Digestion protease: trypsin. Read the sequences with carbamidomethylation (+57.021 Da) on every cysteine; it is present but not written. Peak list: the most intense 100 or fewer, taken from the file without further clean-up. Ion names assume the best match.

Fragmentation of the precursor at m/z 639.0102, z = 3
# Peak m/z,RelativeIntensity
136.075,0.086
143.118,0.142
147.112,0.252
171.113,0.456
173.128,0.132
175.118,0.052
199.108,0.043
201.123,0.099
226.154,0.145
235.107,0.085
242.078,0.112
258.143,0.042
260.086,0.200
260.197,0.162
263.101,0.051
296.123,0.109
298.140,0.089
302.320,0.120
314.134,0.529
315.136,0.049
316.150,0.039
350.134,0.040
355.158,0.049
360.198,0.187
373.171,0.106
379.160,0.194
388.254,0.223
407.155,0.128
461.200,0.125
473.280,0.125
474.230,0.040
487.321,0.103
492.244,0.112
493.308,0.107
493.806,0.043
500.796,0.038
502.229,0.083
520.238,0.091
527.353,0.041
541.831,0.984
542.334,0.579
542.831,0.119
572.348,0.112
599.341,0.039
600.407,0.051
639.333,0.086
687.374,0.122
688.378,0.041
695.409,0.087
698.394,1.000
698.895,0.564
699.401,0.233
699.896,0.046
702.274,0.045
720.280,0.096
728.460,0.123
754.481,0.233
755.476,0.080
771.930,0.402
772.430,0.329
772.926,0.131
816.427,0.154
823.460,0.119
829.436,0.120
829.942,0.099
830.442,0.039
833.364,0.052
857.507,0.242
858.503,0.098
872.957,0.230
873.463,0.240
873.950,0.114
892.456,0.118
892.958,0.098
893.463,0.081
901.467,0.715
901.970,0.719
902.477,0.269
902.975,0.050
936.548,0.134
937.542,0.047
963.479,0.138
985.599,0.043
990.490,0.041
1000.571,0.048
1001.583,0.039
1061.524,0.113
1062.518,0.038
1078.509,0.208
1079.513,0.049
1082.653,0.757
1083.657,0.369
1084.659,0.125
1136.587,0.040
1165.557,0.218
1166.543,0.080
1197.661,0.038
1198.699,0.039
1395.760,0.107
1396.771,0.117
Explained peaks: nothing assigned
Interpretation: no confident match
Measured neutral mass: 1914.009 Da